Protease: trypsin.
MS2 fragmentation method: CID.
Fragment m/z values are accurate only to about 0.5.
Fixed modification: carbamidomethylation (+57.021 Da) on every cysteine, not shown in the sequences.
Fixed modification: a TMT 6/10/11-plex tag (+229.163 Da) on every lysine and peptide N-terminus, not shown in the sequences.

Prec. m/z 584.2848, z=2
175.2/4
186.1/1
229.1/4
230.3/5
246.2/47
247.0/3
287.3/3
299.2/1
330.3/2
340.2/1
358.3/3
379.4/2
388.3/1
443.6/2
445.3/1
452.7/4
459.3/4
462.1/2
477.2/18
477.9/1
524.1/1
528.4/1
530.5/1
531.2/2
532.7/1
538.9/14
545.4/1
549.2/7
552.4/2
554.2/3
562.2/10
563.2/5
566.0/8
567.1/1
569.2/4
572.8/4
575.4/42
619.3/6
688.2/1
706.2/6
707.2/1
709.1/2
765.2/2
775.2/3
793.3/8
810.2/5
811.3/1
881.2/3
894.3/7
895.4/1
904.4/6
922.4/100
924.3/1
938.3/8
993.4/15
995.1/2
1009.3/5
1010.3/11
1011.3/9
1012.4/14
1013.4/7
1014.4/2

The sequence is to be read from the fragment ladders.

The precursor, m/z 584.2848 with charge state 2+, has neutral mass 1166.555 Da.

Stepping through the y ions from the C-terminus, beginning from water plus a proton (19.018):
y1 175.2: +156.2 = R
y2 246.2: +71.0 = A
y ion 549.2: +303.0 = maybe F + R, or M(+15.99) + R; order not shown
y ion 810.2: +261.0 = maybe C(+57.02) + T, or F + N, or M(+15.99) + N; order not shown
y ion 881.2: +71.0 = A
Interval from the last y ion to the full peptide (MH+): 286.4 = G with the terminal +229.16

Starting from a proton (1.007), the b series reads from the N-terminus:
b1 287.3: +286.3 = G with the terminal +229.16
b3 459.3: +172.0 = maybe A + T, or D + G; order not shown
b4 619.3: +160.0 = C(+57.02)
b5 706.2: +86.9 = S
b7 922.4: +216.2 = maybe D + T, or E + S; order not shown
b8 993.4: +71.0 = A
Subtracting water and the last b ion from MH+: 156.2 = R

Between the cleavages of b 459.3 and y 810.2, by the precursor mass: 100.9 = T

These steps get as far as GATCS<216.2>AR, leaving the gaps open.

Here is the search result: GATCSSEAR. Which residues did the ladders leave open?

The gap of 216.2 is SE, calculated 216.075.
Whole peptide: calculated 1166.555 Da, measured 1166.555.

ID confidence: confident, 99%
Labelled peaks:
y1	175.2
y2	246.2
y5	549.2
y7	810.2
y8	881.2
b1	287.3
b3	459.3
b4	619.3
b5	706.2
b7	922.4
b8	993.4
y2-NH3	229.1
b6-H2O	775.2
b7-H2O	904.4
a2	330.3
prec-H2O^2	575.4
b5 M+1	707.2
y7 M+1	811.3